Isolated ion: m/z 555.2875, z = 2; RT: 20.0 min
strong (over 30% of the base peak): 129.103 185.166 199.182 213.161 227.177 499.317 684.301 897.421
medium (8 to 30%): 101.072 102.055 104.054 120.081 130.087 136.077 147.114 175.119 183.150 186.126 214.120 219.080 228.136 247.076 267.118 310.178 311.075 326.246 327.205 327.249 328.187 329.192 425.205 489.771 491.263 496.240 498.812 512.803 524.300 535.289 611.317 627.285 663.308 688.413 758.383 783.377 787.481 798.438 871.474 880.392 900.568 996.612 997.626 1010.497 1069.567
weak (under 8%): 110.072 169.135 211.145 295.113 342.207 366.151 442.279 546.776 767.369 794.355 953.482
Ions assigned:
- y1, 147.114
- y2, 310.178
- y3, 425.205
- y4, 496.240
- y5, 627.285
- y6, 684.301
- y7, 783.377
- y8, 897.421
- y9, 1010.497
- b2, 213.161
- b3, 327.205
- y1-H2O, 129.103
- y1-NH3, 130.087
- y8-NH3, 880.392
- a2, 185.166
- parent-NH3++, 546.776
- internal NV-CO, 186.126
- internal NV, 214.120
- internal IN, 228.136
- M immonium, 104.054
- Y immonium, 136.077
Potential peptides:
1. VINVGMADYK (99%)
Modifications: none; Intensity explained: 47%; Source protein: Probable chemoreceptor glutamine deamidase CheD (cheD, A0A8S0W598); Precursor neutral mass: 1108.560 Da; Order not fixed by the main ion series: none

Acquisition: The biological source of the sample is Acididesulfobacillus acetoxydans. Cells sonicated, proteins reduced, alkylated, captured by protein aggregation capture, trypsin digested, C8 cleanup; nanoLC EASY-nLC1000 C18 50 min gradient, Orbitrap Exploris 480 DDA, MaxQuant LFQ. Experimental condition: strain: DSM 29876; material: cells; medium: anoxic basal medium with glycerol and yeast extract; time: mid-exponential phase; treatment: sulfate as electron acceptor (20 mM sulfate). The peptides result from digestion with trypsin. The peptide ions were fragmented by HCD; the mass spectrometer was Orbitrap Exploris 480.